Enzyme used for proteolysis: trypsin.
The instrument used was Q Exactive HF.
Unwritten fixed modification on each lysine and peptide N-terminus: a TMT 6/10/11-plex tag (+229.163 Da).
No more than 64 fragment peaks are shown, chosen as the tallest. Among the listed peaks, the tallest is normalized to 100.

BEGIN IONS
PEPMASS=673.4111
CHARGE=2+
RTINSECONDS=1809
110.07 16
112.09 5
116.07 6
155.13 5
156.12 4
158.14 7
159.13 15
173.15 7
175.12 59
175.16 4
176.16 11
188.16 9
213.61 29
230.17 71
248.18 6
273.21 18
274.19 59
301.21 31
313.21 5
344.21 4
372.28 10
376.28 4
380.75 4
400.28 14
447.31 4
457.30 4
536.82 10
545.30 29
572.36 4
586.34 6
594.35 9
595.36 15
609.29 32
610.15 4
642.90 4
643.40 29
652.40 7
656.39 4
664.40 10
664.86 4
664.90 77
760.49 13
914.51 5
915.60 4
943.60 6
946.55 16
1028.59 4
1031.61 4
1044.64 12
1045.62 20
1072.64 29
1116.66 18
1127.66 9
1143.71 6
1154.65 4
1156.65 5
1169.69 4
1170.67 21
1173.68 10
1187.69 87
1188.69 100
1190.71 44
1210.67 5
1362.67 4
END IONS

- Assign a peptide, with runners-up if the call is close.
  {"AVGEKEVR": "secure, 99%"}

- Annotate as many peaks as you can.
  112.09 imm R-NH3, 175.12 y1, 230.17 tag ion, 273.21 a1, 274.19 y2, 301.21 b1, 372.28 a2, 380.75 y4^2+, 400.28 b2, 457.30 b3, 536.82 b6^2+, 586.34 b4, 643.40 internal VGEK, 664.40 precursor-H2O^2+, 664.90 precursor-NH3^2+, 760.49 y4, 915.60 a5, 943.60 b5, 946.55 y6, 1028.59 y7-NH3, 1044.64 a6, 1045.62 y7, 1072.64 b6

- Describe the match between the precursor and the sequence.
  The calculated m/z is 673.4138, so the error is -4.0 ppm.

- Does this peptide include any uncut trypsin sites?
  1, after K5.

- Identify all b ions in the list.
  b1, b2, b3, b4, b5 and b6.